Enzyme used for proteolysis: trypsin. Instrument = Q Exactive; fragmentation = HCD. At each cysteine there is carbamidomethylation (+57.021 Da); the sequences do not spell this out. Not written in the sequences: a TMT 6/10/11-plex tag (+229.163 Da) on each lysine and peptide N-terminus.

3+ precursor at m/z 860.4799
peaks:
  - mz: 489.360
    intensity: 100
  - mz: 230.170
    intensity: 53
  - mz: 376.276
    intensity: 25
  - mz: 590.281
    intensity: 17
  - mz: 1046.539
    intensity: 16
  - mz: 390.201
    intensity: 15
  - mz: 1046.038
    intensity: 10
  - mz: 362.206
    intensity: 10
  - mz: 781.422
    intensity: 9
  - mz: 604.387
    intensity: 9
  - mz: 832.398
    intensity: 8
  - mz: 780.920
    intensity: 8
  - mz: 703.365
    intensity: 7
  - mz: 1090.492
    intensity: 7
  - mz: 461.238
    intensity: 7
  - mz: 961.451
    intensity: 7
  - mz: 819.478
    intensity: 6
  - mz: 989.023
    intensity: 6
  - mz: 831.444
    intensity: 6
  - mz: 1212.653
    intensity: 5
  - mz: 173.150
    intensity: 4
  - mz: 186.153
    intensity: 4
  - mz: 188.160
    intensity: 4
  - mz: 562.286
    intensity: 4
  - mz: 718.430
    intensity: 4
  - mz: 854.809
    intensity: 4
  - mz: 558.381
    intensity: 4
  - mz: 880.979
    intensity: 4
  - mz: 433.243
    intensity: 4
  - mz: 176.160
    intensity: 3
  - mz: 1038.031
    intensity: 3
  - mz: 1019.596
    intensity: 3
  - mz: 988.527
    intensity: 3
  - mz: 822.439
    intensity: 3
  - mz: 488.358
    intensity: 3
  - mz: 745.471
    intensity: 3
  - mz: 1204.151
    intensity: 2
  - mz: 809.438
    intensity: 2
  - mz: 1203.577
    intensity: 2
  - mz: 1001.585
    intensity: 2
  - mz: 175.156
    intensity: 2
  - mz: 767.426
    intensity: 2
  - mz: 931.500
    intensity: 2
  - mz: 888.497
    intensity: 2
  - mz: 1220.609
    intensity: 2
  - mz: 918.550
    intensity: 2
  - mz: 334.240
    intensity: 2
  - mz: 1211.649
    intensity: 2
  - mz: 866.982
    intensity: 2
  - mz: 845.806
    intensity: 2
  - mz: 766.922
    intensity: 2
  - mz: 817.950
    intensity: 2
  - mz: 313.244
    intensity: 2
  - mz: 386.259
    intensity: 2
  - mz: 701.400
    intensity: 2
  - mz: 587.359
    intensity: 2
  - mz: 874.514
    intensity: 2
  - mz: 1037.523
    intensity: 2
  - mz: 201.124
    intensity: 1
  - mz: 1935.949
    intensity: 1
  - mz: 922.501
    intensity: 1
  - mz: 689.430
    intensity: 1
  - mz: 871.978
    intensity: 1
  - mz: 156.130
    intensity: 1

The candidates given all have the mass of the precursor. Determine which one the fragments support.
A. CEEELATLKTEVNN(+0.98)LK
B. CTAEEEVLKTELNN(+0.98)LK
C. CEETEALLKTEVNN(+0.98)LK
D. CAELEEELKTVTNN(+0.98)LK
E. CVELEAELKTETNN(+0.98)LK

D.

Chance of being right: 99%
Fragment ions:
- internal-TV, 201.12
- tag ion, 230.17
- a1, 362.21
- y1, 376.28
- b1, 390.20
- a2, 433.24
- b2, 461.24
- y2, 489.36
- internal-KTV, 558.38
- a3, 562.29
- y3-NH3, 587.36
- b3, 590.28
- y3, 604.39
- y4-NH3, 701.40
- b4, 703.37
- y4, 718.43
- y9^2, 745.47
- b9^2, 780.92
- b9^2 isotope, 781.42
- y5, 819.48
- b10-H2O^2, 822.44
- b10^2, 831.44
- precursor-NH3^3, 854.81
- b11-H2O^2, 871.98
- y11^2, 874.51
- b11^2, 880.98
- y6, 918.55
- b12-H2O^2, 922.50
- b12^2, 931.50
- b6, 961.45
- b13^2, 988.53
- b13^2 isotope, 989.02
- y7-H2O, 1001.59
- y7, 1019.60
- b14-NH3^2, 1037.52
- b14-NH3^2 isotope, 1038.03
- b14^2, 1046.04
- b14^2 isotope, 1046.54
- b7, 1090.49
- b8, 1203.58